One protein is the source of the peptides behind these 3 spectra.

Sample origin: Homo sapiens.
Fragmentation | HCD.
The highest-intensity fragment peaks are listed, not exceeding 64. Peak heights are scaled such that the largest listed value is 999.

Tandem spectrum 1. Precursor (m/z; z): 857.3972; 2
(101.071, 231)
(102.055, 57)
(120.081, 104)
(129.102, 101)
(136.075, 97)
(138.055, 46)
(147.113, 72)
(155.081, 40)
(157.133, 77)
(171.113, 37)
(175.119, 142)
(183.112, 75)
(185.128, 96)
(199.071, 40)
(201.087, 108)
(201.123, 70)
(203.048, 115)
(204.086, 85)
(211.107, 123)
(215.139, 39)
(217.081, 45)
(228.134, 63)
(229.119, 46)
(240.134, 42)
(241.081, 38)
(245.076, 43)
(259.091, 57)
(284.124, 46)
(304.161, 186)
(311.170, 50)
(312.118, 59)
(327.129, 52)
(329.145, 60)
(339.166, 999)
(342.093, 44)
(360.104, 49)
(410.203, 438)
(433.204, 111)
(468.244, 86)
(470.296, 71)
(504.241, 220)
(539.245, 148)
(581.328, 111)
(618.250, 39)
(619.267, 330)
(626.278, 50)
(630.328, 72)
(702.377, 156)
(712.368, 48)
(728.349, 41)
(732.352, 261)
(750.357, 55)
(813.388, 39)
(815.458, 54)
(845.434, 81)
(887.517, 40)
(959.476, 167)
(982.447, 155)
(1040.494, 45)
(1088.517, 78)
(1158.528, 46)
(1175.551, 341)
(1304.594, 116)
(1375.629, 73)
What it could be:
#1 (-17.03)-QVQAESENLLDAEER (99%)
Annotated peaks: 175.119 is y(1); 304.161 is y(2); 433.204 is y(3); 504.241 is y(4); 619.267 is y(5); 732.352 is y(6); 845.434 is y(7); 959.476 is y(8); 1088.517 is y(9); 1175.551 is y(10); 1304.594 is y(11); 1375.629 is y(12); 211.107 is b(2); 339.166 is b(3); 410.203 is b(4); 539.245 is b(5); 626.278 is b(6); 982.447 is b(9); 1158.528 is y(10)-NH3; 183.112 is a(2); 311.170 is a(3); 199.071 is ES-H2O internal; 201.087 is AE internal; 201.123 is LD-CO internal; 217.081 is ES internal; 228.134 is VQ internal; 229.119 is LD internal; 241.081 is EE-H2O internal; 259.091 is EE internal; 329.145 is QAE internal; 101.071 is imm Q; 102.055 is imm E

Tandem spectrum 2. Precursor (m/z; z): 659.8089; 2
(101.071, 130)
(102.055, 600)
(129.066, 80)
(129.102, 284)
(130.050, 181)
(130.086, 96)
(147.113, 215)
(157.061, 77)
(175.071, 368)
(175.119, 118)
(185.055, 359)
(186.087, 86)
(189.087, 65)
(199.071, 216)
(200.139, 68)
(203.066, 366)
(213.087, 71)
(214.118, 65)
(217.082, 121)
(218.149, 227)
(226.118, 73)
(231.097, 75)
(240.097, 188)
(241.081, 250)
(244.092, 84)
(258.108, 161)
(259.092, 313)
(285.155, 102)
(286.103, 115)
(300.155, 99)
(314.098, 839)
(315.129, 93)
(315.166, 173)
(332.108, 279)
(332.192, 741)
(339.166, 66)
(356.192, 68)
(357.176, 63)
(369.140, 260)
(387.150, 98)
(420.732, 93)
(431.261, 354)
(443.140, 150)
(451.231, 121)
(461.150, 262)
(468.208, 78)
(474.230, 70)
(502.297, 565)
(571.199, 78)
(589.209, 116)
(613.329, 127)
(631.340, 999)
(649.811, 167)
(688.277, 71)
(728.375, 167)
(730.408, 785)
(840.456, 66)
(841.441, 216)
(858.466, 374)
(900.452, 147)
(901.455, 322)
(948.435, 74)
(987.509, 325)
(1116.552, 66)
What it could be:
#1 DSEEQVEAVNAK (99%)
Annotated peaks: 147.113 is y(1); 218.149 is y(2); 332.192 is y(3); 431.261 is y(4); 502.297 is y(5); 631.340 is y(6); 730.408 is y(7); 858.466 is y(8); 987.509 is y(9); 1116.552 is y(10); 203.066 is b(2); 332.108 is b(3); 461.150 is b(4); 589.209 is b(5); 688.277 is b(6); 129.102 is y(1)-H2O; 130.086 is y(1)-NH3; 200.139 is y(2)-H2O; 315.166 is y(3)-NH3; 613.329 is y(6)-H2O; 840.456 is y(8)-H2O; 841.441 is y(8)-NH3; 420.732 is y(8)-H2O++; 185.055 is b(2)-H2O; 314.098 is b(3)-H2O; 443.140 is b(4)-H2O; 571.199 is b(5)-H2O; 175.071 is a(2); 186.087 is NA internal; 189.087 is SE-CO internal; 199.071 is SE-H2O internal; 214.118 is VN internal; 217.082 is SE internal; 231.097 is EE-CO internal; 240.097 is EQ-H2O internal; 241.081 is EE-H2O internal; 258.108 is EQ internal; 259.092 is EE internal; 285.155 is AVN internal; 300.155 is VEA internal; 339.166 is EQV-H2O internal; 356.192 is AVNA internal; 357.176 is EQV internal; 369.140 is EEQ-H2O internal; 387.150 is EEQ internal; 101.071 is imm Q; 102.055 is imm E

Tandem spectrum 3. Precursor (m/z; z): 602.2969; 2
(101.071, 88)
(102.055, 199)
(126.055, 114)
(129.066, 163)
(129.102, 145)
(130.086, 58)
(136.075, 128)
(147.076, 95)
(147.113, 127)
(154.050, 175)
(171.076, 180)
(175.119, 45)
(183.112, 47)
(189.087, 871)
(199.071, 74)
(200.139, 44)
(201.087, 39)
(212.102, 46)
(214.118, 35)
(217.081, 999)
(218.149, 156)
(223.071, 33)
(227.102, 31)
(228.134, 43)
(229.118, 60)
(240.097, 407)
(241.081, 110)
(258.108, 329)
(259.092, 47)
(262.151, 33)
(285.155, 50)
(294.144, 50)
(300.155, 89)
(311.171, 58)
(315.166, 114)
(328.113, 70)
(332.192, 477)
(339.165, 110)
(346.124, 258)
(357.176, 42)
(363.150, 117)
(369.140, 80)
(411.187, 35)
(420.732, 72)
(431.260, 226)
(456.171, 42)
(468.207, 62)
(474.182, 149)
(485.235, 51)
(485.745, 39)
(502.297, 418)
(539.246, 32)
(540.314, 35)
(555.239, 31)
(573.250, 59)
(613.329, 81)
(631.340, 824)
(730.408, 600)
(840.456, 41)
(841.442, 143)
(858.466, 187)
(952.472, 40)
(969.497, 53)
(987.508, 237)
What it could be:
#1 SEEQVEAVNAK (99%)
Annotated peaks: 147.113 is y(1); 218.149 is y(2); 332.192 is y(3); 431.260 is y(4); 502.297 is y(5); 631.340 is y(6); 730.408 is y(7); 858.466 is y(8); 987.508 is y(9); 217.081 is b(2); 346.124 is b(3); 474.182 is b(4); 573.250 is b(5); 129.102 is y(1)-H2O; 130.086 is y(1)-NH3; 200.139 is y(2)-H2O; 315.166 is y(3)-NH3; 613.329 is y(6)-H2O; 840.456 is y(8)-H2O; 841.442 is y(8)-NH3; 420.732 is y(8)-H2O++; 969.497 is y(9)-H2O; 485.745 is y(9)-NH3++; 199.071 is b(2)-H2O; 328.113 is b(3)-H2O; 456.171 is b(4)-H2O; 555.239 is b(5)-H2O; 189.087 is a(2); 201.087 is EA internal; 214.118 is VN internal; 228.134 is QV internal; 229.118 is VE internal; 240.097 is EQ-H2O internal; 241.081 is EE-H2O internal; 258.108 is EQ internal; 259.092 is EE internal; 285.155 is AVN internal; 300.155 is VEA internal; 339.165 is EQV-H2O internal; 357.176 is EQV internal; 101.071 is imm Q; 102.055 is imm E

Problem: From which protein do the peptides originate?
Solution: Myosin-3 (MYH3, P11055).